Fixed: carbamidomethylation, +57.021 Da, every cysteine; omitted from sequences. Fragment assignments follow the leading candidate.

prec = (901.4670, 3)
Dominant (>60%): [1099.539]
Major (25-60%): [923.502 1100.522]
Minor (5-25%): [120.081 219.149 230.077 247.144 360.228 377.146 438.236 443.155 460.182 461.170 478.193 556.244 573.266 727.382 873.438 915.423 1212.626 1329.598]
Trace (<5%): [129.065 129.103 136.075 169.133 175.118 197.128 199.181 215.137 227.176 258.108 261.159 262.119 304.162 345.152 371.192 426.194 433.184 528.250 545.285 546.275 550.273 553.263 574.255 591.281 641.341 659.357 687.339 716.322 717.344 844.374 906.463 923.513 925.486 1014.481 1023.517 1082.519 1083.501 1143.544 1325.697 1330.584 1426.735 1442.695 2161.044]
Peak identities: 923.502: y9; 120.081: imm(F); 727.382: y7; 258.108: b3; 175.118: y1; 1023.517: b20-NH3(2+); 129.065: b2; 371.192: b4
Assignment: GAEIVADTFRDFAVSTVPVSGASHLR
Estimated confidence: uncertain, 60%
Lower-ranked matches: other [uncertain, 40%]

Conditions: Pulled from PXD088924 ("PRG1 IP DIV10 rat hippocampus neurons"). The specimen is from Rattus norvegicus. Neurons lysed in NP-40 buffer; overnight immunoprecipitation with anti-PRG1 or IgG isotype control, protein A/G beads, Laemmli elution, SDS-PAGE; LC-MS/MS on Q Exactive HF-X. Experimental condition: material: primary hippocampal neurons, immunoprecipitate; time: 10 days in vitro. The proteins had been digested by trypsin. Spectrometer: Q Exactive HF-X. Peaks come from MaxQuant's processed lists, in which most multiply charged fragments are given as 1+.